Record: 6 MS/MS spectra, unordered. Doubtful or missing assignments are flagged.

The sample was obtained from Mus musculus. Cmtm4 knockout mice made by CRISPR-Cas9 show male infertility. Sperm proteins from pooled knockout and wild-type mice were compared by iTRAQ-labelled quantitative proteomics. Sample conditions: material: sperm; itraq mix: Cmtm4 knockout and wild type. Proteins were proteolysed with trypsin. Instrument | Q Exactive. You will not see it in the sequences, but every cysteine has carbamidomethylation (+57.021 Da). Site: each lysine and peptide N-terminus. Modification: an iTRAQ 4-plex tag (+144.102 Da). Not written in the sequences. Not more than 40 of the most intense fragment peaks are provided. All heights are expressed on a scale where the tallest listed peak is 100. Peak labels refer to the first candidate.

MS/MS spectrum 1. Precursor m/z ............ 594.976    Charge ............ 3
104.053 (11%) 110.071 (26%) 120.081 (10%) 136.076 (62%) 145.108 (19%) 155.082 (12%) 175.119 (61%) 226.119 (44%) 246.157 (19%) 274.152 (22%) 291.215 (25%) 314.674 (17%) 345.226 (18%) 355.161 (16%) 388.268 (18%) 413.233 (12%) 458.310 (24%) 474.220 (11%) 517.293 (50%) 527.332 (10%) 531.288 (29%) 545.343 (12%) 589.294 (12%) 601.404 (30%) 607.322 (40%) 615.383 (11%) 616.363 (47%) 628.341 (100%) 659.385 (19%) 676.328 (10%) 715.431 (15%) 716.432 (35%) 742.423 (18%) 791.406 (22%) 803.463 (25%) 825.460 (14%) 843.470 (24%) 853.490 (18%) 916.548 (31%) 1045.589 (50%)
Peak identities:
y1 175.119
y5 531.288
y6 628.341
y6 2+ 314.674
y7 791.406
b1 246.157
b2 345.226
b3 458.310
b4 545.343
b6 659.385
b4-H2O 527.332
b7-H2O 742.423
b8-H2O 843.470
int. PG 155.082
imm M 104.053
imm Y 136.076
intact tag 145.108
Proposed peptides:
1) TVLSGGTTMYPGIADR	0.50
2) TVLSGGTTMYPGLADR	0.50
Leucine and isoleucine cannot be told apart here.

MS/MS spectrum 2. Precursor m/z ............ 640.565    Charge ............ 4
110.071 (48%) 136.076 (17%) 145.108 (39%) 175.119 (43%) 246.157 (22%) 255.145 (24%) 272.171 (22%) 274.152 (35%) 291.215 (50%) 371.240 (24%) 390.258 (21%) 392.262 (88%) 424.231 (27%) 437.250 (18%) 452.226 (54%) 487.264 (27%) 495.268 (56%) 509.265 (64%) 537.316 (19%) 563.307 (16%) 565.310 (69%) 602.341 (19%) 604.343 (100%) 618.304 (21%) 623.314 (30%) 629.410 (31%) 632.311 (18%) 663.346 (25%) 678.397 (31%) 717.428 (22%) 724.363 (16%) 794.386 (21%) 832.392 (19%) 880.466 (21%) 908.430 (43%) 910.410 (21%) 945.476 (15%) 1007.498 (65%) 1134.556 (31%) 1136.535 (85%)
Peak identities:
y1 175.119
y3 437.250
y5 623.314
y6 724.363
b7 880.466
b8 2+ 509.265
imm H 110.071
imm Y 136.076
intact tag 145.108
Proposed peptides:
1) VLHEAEGHIVTCETNTGEVYR via the M+1 peak	0.80
2) VLHEAEGHIVTCETN[Deamidated]TGEVYR	0.05
The extra dalton could be deamidation or an isotope peak.
From protein: Small nuclear ribonucleoprotein Sm D3 (Snrpd3, P62320)
Location: 9-29
Species: Mus musculus

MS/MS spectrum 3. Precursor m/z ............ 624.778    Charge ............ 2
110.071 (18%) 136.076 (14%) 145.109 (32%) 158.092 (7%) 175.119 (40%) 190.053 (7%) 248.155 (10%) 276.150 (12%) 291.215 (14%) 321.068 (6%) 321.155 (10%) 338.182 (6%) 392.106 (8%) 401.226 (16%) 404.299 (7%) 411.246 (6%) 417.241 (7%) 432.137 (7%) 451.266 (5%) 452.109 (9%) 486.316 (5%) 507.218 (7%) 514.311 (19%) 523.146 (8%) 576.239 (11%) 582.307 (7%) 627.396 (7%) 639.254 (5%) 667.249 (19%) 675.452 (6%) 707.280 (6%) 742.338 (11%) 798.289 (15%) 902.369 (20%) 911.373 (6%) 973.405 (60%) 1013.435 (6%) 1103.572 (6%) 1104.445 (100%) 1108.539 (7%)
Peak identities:
y1 175.119
y2 338.182
y3 451.266
y4 582.307
y5 742.338
y6 902.369
y7 973.405
b1 276.150
b3 507.218
b4 667.249
b5 798.289
b6 911.373
y1-NH3 158.092
y2-NH3 321.155
a1 248.155
a4 639.254
int. CC 321.068
int. ACC 392.106
int. CCM 452.109
int. ACCM 523.146
imm Y 136.076
intact tag 145.109
Proposed peptides:
1) MACCMLYR	0.99
Calculated mass: 1247.5405 Da
Specificity: one end was not made by the enzyme
Order taken from the database: none

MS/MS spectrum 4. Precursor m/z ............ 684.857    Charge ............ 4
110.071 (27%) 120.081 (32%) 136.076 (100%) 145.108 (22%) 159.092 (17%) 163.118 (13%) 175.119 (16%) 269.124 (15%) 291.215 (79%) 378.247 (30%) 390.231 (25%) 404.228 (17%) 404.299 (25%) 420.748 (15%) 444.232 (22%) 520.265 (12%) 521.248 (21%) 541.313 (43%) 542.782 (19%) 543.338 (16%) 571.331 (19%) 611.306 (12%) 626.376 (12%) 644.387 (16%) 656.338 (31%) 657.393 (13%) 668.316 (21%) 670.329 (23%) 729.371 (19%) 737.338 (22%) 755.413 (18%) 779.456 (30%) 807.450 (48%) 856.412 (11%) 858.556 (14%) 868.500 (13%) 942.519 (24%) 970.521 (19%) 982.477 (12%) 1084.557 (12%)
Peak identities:
y1 291.215
y2 378.247
y3 541.313
y4 656.338
y5 755.413
b3 521.248
b4 668.316
b7 982.477
b5-H2O 737.338
imm H 110.071
imm F 120.081
imm Y 136.076
intact tag 145.108
Proposed peptides:
1) FNN[Deamidated]FSLNLNTNHGHILVDYSK	0.50
2) FN[Deamidated]NFSLNLNTNHGHILVDYSK	0.40
Same sequence; the site is what is uncertain.

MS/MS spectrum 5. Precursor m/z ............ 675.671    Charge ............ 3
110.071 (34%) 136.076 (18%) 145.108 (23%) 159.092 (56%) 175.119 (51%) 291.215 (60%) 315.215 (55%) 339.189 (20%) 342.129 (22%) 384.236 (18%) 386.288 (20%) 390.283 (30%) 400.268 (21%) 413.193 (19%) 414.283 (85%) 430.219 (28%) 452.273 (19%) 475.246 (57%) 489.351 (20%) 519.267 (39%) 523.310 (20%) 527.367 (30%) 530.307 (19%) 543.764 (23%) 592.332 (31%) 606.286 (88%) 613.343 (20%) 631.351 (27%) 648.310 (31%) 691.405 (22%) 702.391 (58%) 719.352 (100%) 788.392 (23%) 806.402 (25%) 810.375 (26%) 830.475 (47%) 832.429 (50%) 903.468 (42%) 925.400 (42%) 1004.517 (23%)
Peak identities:
y1 175.119
y4 519.267
y5 648.310
y6 719.352
y7 832.429
y8 903.468
y9 1004.517
b2 315.215
b3 475.246
b4 606.286
b6 806.402
y3-H2O 430.219
b6-H2O 788.392
imm W 159.092
intact tag 145.108
Proposed peptides:
1) AVCMLSNTTAIAEAW[Oxidation]AR	0.70

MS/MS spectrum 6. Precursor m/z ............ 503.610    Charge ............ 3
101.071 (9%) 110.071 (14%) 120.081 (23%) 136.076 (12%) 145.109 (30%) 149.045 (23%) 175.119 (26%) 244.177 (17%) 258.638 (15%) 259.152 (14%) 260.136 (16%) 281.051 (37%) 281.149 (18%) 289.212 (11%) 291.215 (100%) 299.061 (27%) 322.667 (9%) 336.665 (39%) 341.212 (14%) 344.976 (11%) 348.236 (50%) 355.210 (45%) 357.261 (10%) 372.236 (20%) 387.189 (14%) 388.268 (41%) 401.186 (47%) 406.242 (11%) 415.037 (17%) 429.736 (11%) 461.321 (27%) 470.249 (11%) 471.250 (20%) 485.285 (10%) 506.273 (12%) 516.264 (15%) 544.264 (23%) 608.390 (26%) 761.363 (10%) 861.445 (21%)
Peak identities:
y1 291.215
y2 348.236
y3 461.321
y4 608.390
b1 260.136
b3 544.264
b4 2+ 336.665
b5 2+ 401.186
a3 516.264
imm Q 101.071
imm H 110.071
imm F 120.081
intact tag 145.109
Proposed peptides:
1) DFHQEVFLGK via the M+1 peak	0.99
Calculated mass: 1506.8074 Da
From protein: 45 kDa calcium-binding protein (Sdf4, Q61112)
Location: 75-84
Species: Mus musculus
Order taken from the database: F2-H3